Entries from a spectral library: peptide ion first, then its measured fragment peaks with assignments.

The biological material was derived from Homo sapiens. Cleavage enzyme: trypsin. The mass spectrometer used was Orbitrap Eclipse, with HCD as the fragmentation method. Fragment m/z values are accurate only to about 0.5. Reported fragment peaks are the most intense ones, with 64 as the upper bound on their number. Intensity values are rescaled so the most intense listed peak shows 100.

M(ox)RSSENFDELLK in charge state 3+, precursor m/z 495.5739
	mz 129.1 abund 58
	mz 130.1 abund 48
	mz 133.0 abund 34
	mz 136.1 abund 43
	mz 147.0 abund 70 [y1+]
	mz 213.1 abund 24
	mz 219.1 abund 37
	mz 226.1 abund 24
	mz 227.1 abund 24
	mz 233.1 abund 22
	mz 242.1 abund 24
	mz 244.1 abund 37
	mz 245.1 abund 25
	mz 249.2 abund 28
	mz 250.1 abund 27
	mz 251.2 abund 23
	mz 258.1 abund 27
	mz 260.2 abund 39 [y2+]
	mz 277.1 abund 30
	mz 318.1 abund 33
	mz 342.1 abund 31
	mz 358.1 abund 41
	mz 373.2 abund 34 [y3+]
	mz 378.1 abund 26
	mz 379.1 abund 61
	mz 380.2 abund 29
	mz 395.2 abund 28
	mz 399.2 abund 25
	mz 404.0 abund 28
	mz 408.1 abund 24
	mz 413.2 abund 22
	mz 419.3 abund 28
	mz 450.2 abund 22 [a4+]
	mz 451.2 abund 23
	mz 459.2 abund 34
	mz 460.4 abund 23
	mz 467.3 abund 35
	mz 472.2 abund 34
	mz 472.6 abund 23
	mz 473.2 abund 26
	mz 477.1 abund 85
	mz 478.2 abund 100 [b4+]
	mz 479.2 abund 32 [b4+ M+1]
	mz 484.4 abund 31
	mz 486.1 abund 43
	mz 486.7 abund 31
	mz 487.2 abund 30
	mz 502.3 abund 42 [y4+]
	mz 540.6 abund 22
	mz 559.2 abund 22
	mz 559.8 abund 30
	mz 607.2 abund 60 [b5+]
	mz 617.3 abund 69 [y5+]
	mz 618.4 abund 37 [y5+ M+1]
	mz 657.3 abund 30
	mz 658.3 abund 31
	mz 680.3 abund 22
	mz 721.3 abund 52 [b6+]
	mz 728.9 abund 32
	mz 732.4 abund 23
	mz 764.4 abund 41 [y6+]
	mz 776.4 abund 24
	mz 789.4 abund 65
	mz 878.4 abund 22 [y7+]
Match confidence: secure, 99%